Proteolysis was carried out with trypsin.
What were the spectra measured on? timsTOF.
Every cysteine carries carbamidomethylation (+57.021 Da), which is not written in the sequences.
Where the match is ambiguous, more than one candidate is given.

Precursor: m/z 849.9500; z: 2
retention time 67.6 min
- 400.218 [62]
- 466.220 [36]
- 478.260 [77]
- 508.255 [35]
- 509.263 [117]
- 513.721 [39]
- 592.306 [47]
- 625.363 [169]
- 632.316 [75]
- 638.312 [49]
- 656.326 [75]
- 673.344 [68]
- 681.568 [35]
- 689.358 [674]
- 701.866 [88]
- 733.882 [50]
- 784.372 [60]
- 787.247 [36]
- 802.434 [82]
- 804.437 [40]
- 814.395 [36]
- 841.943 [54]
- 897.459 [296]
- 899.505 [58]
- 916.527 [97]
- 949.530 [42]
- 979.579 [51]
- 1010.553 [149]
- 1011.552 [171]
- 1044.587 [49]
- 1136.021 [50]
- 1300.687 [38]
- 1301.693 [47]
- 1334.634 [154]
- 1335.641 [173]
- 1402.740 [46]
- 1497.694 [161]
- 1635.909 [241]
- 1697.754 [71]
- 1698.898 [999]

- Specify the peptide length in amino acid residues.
  15 residues in total.

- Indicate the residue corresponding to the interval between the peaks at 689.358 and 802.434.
  Gap 113.076: leucine or isoleucine (L/I), residue mass 113.084.

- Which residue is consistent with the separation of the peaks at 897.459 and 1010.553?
  For a gap of 113.094, the match is leucine or isoleucine (L/I), with residue mass 113.084.

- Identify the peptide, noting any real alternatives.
  SPLTQEQLIPNLAM(+15.99)K
Conf.: high, 99%
Not ruled out: none close

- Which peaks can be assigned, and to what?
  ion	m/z
parent	1698.898
y6	689.358
b8	897.459
b9 iso1	1011.552
y6-CH4SO	625.363
b9	1010.553
b5-H2O	509.263
y7	802.434
y4	478.260
b6	656.326
b7	784.372
y9-CH4SO	979.579
b6-H2O	638.312
y11 iso1	1301.693
y5	592.306
y11	1300.687

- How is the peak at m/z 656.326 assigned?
  That's b6 at m/z 656.326, in other words the first 6 residues (SPLTQE), charge 1+.

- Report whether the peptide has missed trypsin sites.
  Zero missed sites.

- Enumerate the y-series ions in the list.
  y4, y5, y6, y7 and y11.